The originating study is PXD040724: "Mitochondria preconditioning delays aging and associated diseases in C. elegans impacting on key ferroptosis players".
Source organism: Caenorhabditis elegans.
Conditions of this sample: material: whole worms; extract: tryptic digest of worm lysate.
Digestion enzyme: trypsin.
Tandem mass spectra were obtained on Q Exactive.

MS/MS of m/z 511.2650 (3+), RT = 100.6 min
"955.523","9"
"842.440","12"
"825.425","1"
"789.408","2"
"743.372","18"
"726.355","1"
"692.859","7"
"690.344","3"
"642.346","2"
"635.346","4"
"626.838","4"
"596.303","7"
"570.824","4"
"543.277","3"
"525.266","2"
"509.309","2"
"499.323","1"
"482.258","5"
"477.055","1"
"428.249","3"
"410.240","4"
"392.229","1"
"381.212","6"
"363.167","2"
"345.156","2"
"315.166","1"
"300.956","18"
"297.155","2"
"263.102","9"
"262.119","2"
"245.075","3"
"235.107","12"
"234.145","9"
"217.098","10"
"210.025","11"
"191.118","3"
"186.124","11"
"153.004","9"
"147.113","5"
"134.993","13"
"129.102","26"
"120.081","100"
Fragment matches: 147.113 (y1); 234.145 (y2); 381.212 (y3); 482.258 (y4); 596.303 (y5); 743.372 (y6); 842.440 (y7); 955.523 (y8); 570.824 (y10 2+); 635.346 (y11 2+); 692.859 (y12 2+); 263.102 (b2); 690.344 (b6); 789.408 (b7); 129.102 (y1-H2O); 235.107 (a2); 186.124 (internal GK); 245.075 (internal DE); 262.119 (internal FN); 297.155 (internal EGK-H2O); 315.166 (internal EGK); 345.156 (internal FNT-H2O); 363.167 (internal FNT); 428.249 (internal EGKL); 120.081 (imm. F)
Best match: FDEGKLVFNTFSK
Confidence: 99%
Alternative assignments: n/a
Modified residues: none; Calculated monoisotopic mass: 1530.7718 Da; Matched intensity: 75%; From protein: 32 kDa GBP (lec-2, Q20684); Location: 1029-1041; Measured neutral mass: 1530.773 Da